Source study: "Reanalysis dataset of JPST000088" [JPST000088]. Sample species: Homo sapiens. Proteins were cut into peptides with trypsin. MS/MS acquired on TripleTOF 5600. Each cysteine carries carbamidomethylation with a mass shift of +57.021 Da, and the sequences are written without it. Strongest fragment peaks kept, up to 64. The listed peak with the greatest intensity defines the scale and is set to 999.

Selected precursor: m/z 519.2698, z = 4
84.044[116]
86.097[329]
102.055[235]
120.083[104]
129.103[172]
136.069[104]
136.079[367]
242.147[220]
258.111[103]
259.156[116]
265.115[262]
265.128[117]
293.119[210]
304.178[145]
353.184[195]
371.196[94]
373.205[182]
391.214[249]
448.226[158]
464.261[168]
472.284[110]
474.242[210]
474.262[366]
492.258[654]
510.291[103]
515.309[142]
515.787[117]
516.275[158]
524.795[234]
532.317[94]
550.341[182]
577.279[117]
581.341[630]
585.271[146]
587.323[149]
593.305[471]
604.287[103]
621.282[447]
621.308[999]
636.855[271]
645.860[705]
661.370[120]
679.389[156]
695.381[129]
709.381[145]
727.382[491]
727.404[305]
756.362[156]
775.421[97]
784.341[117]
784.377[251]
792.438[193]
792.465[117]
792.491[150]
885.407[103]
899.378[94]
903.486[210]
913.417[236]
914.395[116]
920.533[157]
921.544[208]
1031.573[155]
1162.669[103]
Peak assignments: 550.34 is y4, 679.39 is y5, 792.47 is y6, 920.53 is y7, 524.80 is y8²⁺, 581.34 is y9²⁺, 645.86 is y10²⁺, 727.38 is y11²⁺, 304.18 is b2, 391.21 is b3, 492.26 is b4, 621.31 is b5, 784.38 is b6, 913.42 is b7, 129.10 is y1-H2O, 661.37 is y5-H2O, 775.42 is y6-NH3, 903.49 is y7-NH3, 1031.57 is y8-NH3, 515.79 is y8-H2O²⁺, 516.28 is y8-NH3²⁺, 636.86 is y10-H2O²⁺, 373.21 is b3-H2O, 474.24 is b4-H2O, 604.29 is b5-NH3, 258.11 is EQ internal, 293.12 is EY internal, 353.18 is ELQ-H2O internal, 371.20 is ELQ internal, 86.10 is imm L/I, 102.06 is imm E, 120.08 is imm F, 136.08 is imm Y
Peptide candidates: {"RFSTEYELQQLEQFKK": 0.99}
Precursor mass error: -1.4 ppm; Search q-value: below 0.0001